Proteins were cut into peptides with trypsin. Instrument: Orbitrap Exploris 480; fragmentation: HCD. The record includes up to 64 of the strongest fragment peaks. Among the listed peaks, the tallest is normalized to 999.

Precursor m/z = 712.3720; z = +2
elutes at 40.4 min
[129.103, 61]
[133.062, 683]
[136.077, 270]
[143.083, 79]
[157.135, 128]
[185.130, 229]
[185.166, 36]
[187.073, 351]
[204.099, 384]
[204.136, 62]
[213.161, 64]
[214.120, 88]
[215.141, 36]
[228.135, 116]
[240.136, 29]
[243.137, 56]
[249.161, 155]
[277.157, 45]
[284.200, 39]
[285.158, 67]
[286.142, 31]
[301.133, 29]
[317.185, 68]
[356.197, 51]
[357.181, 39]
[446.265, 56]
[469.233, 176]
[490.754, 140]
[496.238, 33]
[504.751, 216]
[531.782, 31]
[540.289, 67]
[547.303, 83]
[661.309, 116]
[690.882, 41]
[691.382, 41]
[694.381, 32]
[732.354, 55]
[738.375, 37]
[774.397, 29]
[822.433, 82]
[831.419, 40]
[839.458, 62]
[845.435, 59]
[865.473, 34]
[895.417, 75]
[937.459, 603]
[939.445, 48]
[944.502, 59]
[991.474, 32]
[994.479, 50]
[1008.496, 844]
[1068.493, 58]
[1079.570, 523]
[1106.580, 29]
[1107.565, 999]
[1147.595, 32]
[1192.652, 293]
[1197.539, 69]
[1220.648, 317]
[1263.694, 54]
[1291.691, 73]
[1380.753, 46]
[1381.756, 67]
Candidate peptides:
1. YINRFQDAVLAN - 99%
PTMs: none; Calculated mass: 1422.7256 Da; Precursor error: +2.7 ppm; Bond coverage: 8 of 11; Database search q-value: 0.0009; Measured neutral mass: 1422.729 Da
Matched peaks: y1 at 133.06, immonium Y at 136.08, int LA-CO at 157.14, int LA at 185.13, int VL-CO at 185.17, y2-NH3 at 187.07, y2 at 204.10, int VL at 213.16, int IN at 228.14, a2 at 249.16, b2 at 277.16, int AVL at 284.20, int DAV at 286.14, y3 at 317.19, b7(2+) at 469.23, b8-NH3(2+) at 496.24, b8(2+) at 504.75, b4 at 547.30, b6 at 822.43, b7 at 937.46, b8-NH3 at 991.47, b8 at 1008.50, a9 at 1079.57, b9 at 1107.57, y10 at 1147.60, a10 at 1192.65, b10 at 1220.65, a11 at 1263.69, b11 at 1291.69